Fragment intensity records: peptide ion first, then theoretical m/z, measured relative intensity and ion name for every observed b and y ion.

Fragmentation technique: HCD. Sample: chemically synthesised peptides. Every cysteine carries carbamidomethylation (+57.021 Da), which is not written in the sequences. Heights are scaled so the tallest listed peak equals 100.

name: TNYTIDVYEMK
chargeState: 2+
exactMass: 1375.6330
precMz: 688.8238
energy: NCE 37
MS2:
147.113(20) = y1
216.098(100) = b2
278.153(44) = y2
379.161(10) = b3
407.196(17) = y3
480.209(4) = b4
570.259(38) = y4
669.328(20) = y5
784.355(30) = y6
897.439(20) = y7
998.486(16) = y8
1161.550(9) = y9

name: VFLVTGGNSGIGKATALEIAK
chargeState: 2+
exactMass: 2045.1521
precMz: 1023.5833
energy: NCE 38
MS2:
147.113(12) = y1
218.150(15) = y2
247.144(100) = b2
331.234(9) = y3
360.228(35) = b3
460.277(6) = y4
644.398(3) = y6
745.445(5) = y7
816.483(5) = y8
932.484(4) = b10
1001.599(8) = y10
1258.737(4) = y13
1486.822(5) = y16
1587.870(6) = y17

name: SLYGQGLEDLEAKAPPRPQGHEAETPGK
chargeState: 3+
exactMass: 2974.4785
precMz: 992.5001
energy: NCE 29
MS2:
147.113(5) = y1
201.123(26) = b2
204.134(6) = y2
301.187(73) = y3
364.187(16) = b3
402.235(23) = y4
421.208(7) = b4
549.267(7) = b5
602.314(7) = y6
702.355(7) = y13²⁺
750.881(100) = y14²⁺
786.400(32) = y15²⁺
786.899(19) = b15²⁺
850.447(20) = y16²⁺
885.966(26) = y17²⁺
950.487(16) = y18²⁺
1007.029(26) = y19²⁺
1064.543(27) = y20²⁺
1129.064(45) = y21²⁺
1150.549(9) = y11
1185.606(28) = y22²⁺
1214.117(89) = y23²⁺
1278.146(13) = y24²⁺
1287.633(11) = b24²⁺
1306.650(68) = y12
1306.657(68) = y25²⁺
1338.157(15) = b25²⁺
1475.738(14) = b14
1500.755(19) = y14

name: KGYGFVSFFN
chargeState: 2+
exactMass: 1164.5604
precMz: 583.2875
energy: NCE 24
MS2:
133.061(100) = y1
186.124(1) = b2
280.129(58) = y2
349.187(2) = b3
370.192(1) = b7²⁺
406.208(1) = b4
427.198(6) = y3
443.727(2) = b8²⁺
514.230(9) = y4
517.261(4) = b9²⁺
553.277(10) = b5
613.298(5) = y5
652.345(25) = b6
739.377(15) = b7
760.366(1) = y6
817.388(1) = y7
886.446(66) = b8
980.451(1) = y8
1033.514(73) = b9

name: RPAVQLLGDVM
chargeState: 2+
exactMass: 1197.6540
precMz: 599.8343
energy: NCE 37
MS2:
150.058(19) = y1
249.127(7) = y2
254.161(1) = b2
276.666(8) = b5²⁺
325.198(2) = b3
333.208(6) = b6²⁺
389.750(2) = b7²⁺
424.267(6) = b4
552.325(21) = b5
665.409(37) = b6
778.493(8) = b7
835.515(6) = b8
950.542(100) = b9
1049.610(4) = b10

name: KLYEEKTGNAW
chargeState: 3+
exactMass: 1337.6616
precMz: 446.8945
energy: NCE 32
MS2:
205.097(100) = y1
242.186(21) = b2
276.134(15) = y2
405.250(20) = b3
446.742(5) = b7²⁺
475.253(7) = b8²⁺
532.275(10) = b9²⁺
534.292(18) = b4
548.246(4) = y5
549.249(6) = y9²⁺
567.793(8) = b10²⁺
663.335(29) = b5
791.430(10) = b6